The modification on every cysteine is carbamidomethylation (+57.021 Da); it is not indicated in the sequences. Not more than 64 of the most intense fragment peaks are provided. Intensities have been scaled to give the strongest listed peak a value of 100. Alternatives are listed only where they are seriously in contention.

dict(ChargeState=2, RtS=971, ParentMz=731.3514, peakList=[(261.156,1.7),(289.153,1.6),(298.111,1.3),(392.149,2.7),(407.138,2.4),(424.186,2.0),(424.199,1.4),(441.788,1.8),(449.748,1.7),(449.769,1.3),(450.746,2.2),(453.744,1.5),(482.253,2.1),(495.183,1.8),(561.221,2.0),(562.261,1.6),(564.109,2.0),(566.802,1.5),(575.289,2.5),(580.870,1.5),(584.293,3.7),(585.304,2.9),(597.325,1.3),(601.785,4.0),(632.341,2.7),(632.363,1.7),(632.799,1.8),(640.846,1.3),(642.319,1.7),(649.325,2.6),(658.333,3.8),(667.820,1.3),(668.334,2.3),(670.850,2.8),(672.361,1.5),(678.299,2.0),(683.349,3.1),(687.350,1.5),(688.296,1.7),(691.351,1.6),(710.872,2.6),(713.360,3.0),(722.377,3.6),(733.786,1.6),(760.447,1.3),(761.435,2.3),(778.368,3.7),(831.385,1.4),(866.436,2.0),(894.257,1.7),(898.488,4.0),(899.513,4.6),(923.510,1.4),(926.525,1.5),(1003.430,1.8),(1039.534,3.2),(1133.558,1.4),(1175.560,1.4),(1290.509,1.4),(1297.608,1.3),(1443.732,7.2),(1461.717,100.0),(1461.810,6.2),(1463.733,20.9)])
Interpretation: FFEDYKKNENK
Confidence in the match: 0.90
Also possible: nothing close
Theoretical neutral mass: 1460.6936 Da | Backbone bonds with an ion: 6 of 10 | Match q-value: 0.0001 | Residues the ladder does not order: K7-E9, N10-K11
Explained peaks: y2 = 261.156; b3 = 424.186; y7-NH3(2+) = 453.744; y9-H2O(2+) = 575.289; y9(2+) = 584.293; y5 = 632.341; y6 = 760.447; y7 = 923.510; b10-H2O = 1297.608; p = 1461.717

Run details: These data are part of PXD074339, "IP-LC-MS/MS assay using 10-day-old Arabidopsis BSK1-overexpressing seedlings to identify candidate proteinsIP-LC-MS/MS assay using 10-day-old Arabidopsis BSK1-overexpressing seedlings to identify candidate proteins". This sample is of Arabidopsis thaliana origin. Cleaved with trypsin. The mass spectrometer used was timsTOF Pro, with CID as the fragmentation method.